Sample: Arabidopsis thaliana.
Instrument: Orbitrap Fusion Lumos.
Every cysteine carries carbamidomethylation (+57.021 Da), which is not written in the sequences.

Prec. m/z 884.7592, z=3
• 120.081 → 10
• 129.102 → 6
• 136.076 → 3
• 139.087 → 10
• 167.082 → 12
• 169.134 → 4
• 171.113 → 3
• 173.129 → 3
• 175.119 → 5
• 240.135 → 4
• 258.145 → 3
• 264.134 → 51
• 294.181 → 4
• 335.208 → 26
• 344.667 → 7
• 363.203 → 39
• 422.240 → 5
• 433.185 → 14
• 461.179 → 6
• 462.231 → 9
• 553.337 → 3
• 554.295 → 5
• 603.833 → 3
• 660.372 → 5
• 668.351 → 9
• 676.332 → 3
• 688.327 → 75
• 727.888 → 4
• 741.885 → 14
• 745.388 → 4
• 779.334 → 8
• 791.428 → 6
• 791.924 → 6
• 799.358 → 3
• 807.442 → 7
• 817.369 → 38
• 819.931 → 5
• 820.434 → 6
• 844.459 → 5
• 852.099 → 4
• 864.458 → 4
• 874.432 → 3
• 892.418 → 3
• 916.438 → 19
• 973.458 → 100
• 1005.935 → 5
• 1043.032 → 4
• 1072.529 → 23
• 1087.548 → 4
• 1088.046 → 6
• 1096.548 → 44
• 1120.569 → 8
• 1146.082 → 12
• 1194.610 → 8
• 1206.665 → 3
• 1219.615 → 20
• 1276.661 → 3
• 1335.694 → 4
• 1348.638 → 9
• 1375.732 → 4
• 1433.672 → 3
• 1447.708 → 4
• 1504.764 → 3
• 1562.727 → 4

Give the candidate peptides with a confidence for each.
S[+79.9663]PPVPSLFGKDVEFVGVEPEGTER
Probability correct: 0.99

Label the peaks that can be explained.
| m/z | ion |
|---|---|
| 120.081 | imm(F) |
| 167.082 | b2-H3PO4+ |
| 175.119 | y1+ |
| 264.134 | b3-H3PO4+ |
| 294.181 | internal PPV |
| 344.667 | y6++ |
| 363.203 | b4-H3PO4+ |
| 433.185 | a4+ |
| 461.179 | b4+ |
| 462.231 | y4+ |
| 554.295 | b11-H3PO4++ |
| 603.833 | b12-H3PO4++ |
| 660.372 | b7-H3PO4+ |
| 668.351 | b13-H3PO4++ |
| 688.327 | y6+ |
| 741.885 | b14-H3PO4++ |
| 799.358 | y7-H2O+ |
| 807.442 | b8-H3PO4+ |
| 817.369 | y7+ |
| 819.931 | b16-H3PO4++ |
| 820.434 | b16-H3PO4++ iso1 |
| 852.099 | precursor-H3PO4+++ |
| 864.458 | b9-H3PO4+ |
| 874.432 | y16++ |
| 916.438 | y8+ |
| 973.458 | y9+ |
| 1072.529 | y10+ |
| 1096.548 | y20++ |
| 1146.082 | y21++ |
| 1194.610 | y22++ |
| 1335.694 | b13-H3PO4+ |
| 1348.638 | y12+ |
| 1433.672 | b13+ |
| 1447.708 | y13+ |
| 1562.727 | y14+ |

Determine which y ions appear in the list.
y1, y4, y6, y7, y8, y9, y10, y12, y13, y14, y16, y20, y21 and y22.

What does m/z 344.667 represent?
Peak at m/z 344.667, assigned y6++: the last 6 residues (PEGTER), charge 2+.

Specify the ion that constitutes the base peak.
The peak at m/z 973.458 comes from y9+, that is, the last 9 residues (GVEPEGTER), charge 1+.